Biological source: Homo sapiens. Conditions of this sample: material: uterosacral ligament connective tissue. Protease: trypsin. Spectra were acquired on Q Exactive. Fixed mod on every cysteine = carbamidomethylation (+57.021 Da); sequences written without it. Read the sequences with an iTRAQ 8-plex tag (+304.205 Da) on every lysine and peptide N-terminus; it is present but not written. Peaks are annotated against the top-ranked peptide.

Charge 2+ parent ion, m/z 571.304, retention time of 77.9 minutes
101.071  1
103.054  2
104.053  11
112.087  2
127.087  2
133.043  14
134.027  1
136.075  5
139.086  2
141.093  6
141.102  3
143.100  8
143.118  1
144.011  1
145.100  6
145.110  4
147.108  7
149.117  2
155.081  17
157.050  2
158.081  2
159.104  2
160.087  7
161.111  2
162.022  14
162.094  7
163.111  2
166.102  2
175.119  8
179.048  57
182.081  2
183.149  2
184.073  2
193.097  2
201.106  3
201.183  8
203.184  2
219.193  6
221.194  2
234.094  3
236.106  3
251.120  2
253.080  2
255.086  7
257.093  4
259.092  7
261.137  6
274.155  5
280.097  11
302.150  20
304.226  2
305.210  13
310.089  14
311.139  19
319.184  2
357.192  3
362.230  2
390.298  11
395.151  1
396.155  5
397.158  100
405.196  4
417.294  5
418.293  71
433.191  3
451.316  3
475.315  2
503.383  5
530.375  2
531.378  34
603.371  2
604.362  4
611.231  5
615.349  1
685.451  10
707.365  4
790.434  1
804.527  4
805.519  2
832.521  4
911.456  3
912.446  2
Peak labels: {"M immonium": 104.053, "C(cam) immonium": 133.043, "y1+": 179.048, "PGF internal": 302.150, "tag ion": 305.210, "y2+": 310.089, "a1+": 390.298, "b1+": 418.293, "PGFM internal": 433.191, "a2+": 503.383, "b2+": 531.378, "y5+": 611.231, "b4+": 685.451, "a5+": 804.527, "b5+": 832.521}
Likeliest peptide: IIPGFMC, 95%
Modifications: only the fixed ones | Matched intensity: 43% | Bond coverage: 5 of 6 | Measured neutral mass: 1140.593 Da | Termini: one end was not made by the enzyme | Order taken from the database: P3-G4